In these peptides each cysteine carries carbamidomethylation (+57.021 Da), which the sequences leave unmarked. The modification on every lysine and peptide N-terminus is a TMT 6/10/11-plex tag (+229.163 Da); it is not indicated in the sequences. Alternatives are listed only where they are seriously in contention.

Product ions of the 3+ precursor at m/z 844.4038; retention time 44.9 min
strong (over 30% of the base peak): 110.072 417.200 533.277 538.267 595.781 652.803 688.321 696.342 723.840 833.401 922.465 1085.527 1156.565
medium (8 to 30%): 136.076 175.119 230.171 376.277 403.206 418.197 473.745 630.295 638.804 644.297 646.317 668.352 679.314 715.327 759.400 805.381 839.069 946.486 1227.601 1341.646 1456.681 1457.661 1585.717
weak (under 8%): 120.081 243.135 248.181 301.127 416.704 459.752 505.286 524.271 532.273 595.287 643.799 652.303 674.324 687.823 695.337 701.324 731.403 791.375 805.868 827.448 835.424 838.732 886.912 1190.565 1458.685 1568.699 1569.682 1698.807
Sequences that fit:
#1 SSEYHLEDNAAYYLNDLER [0.99]
PTMs: only the fixed ones
Explained intensity: 84%
Protein's organism: Rattus norvegicus
Neutral mass: 2530.190 Da
Assigned peaks: y1 (175.119); y4 (532.273); y5 (646.317); y6 (759.400); y7 (922.465); y8 (1085.527); y9 (1156.565); y10 (1227.601); y11 (1341.646); y12 (1456.681); y13 (1585.717); y14 (1698.807); b3 (533.277); b4 (696.342); b5 (833.401); b5^2 (417.200); b6 (946.486); b6^2 (473.745); b7^2 (538.267); b8 (1190.565); b8^2 (595.781); b9^2 (652.803); b10^2 (688.321); b11^2 (723.840); b13^2 (886.912); y13-17 (1568.699); b9-18^2 (643.799); b10-18^2 (679.314); b11-17^2 (715.327); a3 (505.286); p-17^3 (838.732); int LE (243.135); immonium H (110.072); immonium Y (136.076); intact tag (230.171); p-17^3 13C (839.069)

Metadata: This sample is of Rattus norvegicus origin. Recorded for this sample: material: adenohypophysis; multiplexed conditions: negative control and GnRH (gonadorelin) treated. Proteolysis was carried out with trypsin. Instrument and fragmentation method: Q Exactive HF, HCD.